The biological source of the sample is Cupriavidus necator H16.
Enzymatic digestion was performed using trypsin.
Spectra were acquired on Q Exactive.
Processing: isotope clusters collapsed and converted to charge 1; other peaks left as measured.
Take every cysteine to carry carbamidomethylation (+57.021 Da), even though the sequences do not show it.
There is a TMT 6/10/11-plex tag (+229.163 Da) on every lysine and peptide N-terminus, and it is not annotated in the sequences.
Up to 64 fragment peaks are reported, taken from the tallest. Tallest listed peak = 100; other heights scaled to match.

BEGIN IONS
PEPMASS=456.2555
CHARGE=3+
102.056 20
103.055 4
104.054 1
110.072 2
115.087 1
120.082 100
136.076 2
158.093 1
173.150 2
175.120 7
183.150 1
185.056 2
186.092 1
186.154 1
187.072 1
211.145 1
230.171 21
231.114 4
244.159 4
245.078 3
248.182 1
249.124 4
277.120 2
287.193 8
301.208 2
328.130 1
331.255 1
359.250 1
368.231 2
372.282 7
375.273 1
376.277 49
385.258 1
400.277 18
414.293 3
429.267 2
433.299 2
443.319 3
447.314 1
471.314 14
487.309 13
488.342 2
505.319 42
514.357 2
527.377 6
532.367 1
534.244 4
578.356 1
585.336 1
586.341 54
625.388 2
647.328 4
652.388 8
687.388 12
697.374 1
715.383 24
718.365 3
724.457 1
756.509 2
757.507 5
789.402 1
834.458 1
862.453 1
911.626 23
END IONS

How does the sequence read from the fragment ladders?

Precursor (3+) at m/z 456.2555: neutral mass 1365.745 Da.

The y series is read from the C-terminus and starts from water plus a proton (19.018):
y1 376.277: +357.259 = K(+229.16)
y2 505.319: +129.042 = E
y3 652.388: +147.069 = F
From the final y ion to the full peptide (MH+): 714.36 = a gap, not read here

b series read N-terminus first; origin at a proton (1.007):
b1 287.193: +286.186 = G with the terminal +229.16
b2 400.277: +113.084 = L/I
b3 471.314: +71.037 = A
b4 586.341: +115.027 = D
b5 715.383: +129.042 = E
b6 862.453: +147.070 = F
(MH+ - H2O) less the final b ion: 486.29 = tentatively E + K(+229.16), order unknown

Result: GLADEFEK, 1365.755 Da (calculated). The masses do not tell L from I, so that choice is not read from the ladders.

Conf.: high, 90%
Explained peaks:
  102.056 Imm-E
  120.082 Imm-F
  187.072 int AD
  230.171 intact tag
  244.159 y(2)-H2O++
  245.078 int DE
  249.124 int EF-CO
  277.120 int EF
  287.193 b(1)
  359.250 y(1)-NH3
  372.282 a(2)
  376.277 y(1)
  400.277 b(2)
  443.319 a(3)
  471.314 b(3)
  487.309 y(2)-H2O
  505.319 y(2)
  586.341 b(4)
  652.388 y(3)
  687.388 a(5)
  697.374 b(5)-H2O
  715.383 b(5)
  834.458 a(6)
  862.453 b(6)